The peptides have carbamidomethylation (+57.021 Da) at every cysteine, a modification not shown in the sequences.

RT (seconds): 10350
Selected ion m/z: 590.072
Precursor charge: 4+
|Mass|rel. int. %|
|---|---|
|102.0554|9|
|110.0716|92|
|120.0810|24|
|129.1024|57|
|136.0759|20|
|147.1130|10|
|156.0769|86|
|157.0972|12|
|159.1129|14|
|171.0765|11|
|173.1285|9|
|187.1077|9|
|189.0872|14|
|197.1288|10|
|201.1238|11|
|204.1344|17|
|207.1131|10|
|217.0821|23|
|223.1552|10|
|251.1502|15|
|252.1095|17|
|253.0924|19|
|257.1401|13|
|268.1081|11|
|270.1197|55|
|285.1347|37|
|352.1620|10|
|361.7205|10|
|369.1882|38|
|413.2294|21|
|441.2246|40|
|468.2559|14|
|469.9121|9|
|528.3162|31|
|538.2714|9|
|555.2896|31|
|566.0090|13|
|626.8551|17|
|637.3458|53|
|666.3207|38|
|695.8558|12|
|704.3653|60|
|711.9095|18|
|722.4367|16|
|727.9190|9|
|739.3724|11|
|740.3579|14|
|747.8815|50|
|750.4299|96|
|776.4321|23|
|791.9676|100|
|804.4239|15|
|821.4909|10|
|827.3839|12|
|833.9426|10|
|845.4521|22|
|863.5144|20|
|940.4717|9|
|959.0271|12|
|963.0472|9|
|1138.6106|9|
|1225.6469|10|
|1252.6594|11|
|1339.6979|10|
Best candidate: GVFHPVIISPDRIEELSVVNH - 99%
Elemental formula: C107H169N29O31; Intensity explained: 67%; Taxon: Homo sapiens; Neutral mass: 2356.259 Da; Residues whose order the peaks leave open: G1-V2, F3-H4, P5-V6, P10-E15
Peaks accounted for:
imm(E) 102.0554
imm(H) 110.0716
imm(F) 120.0810
a2 129.1024
y1 156.0769
b2 157.0972
int SV-CO 159.1129
int IS-CO 173.1285
int SV 187.1077
int PV 197.1288
int IS 201.1238
y2-H2O 252.1095
y2-NH3 253.0924
int FH-CO 257.1401
y2 270.1197
int FH 285.1347
y3-NH3 352.1620
y3 369.1882
a4 413.2294
b4 441.2246
y4 468.2559
y12(3+) 469.9121
y5 555.2896
b6 637.3458
y12-NH3(2+) 695.8558
y12(2+) 704.3653
a7 722.4367
y13-NH3(2+) 739.3724
int PDRIEE 740.3579
y13(2+) 747.8815
b7 750.4299
y14(2+) 804.4239
b15(2+) 845.4521
b8 863.5144
y17(2+) 959.0271

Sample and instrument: Sample from Homo sapiens. The experiment used HCD for fragmentation.